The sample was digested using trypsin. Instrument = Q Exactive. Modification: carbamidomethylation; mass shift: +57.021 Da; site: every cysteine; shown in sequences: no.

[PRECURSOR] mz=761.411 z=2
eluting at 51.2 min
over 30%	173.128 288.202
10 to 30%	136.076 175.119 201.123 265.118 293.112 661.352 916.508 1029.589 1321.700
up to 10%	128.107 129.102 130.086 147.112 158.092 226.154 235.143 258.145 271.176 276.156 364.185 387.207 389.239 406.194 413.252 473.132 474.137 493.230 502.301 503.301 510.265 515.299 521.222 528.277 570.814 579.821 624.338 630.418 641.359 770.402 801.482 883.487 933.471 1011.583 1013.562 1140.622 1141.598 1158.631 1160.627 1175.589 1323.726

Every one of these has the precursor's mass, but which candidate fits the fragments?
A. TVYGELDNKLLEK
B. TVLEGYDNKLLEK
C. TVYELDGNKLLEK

C, peptide TVYELDGNKLLEK.

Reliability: 99%
Peak assignments:
129.10: y1-H2O
130.09: y1-NH3
136.08: imm(Y)
147.11: y1
173.13: a2
201.12: b2
258.15: y2-H2O
265.12: internal-YE-CO
276.16: y2
293.11: internal-YE
364.19: b3
389.24: y3
406.19: internal-YEL
413.25: internal-GNKL
493.23: b4
515.30: y9²⁺
521.22: internal-YELD
570.81: y10-H2O²⁺
579.82: y10²⁺
630.42: y5
661.35: y11²⁺
801.48: y7
916.51: y8
1011.58: y9-H2O
1029.59: y9
1140.62: y10-H2O
1141.60: y10-NH3
1158.63: y10
1321.70: y11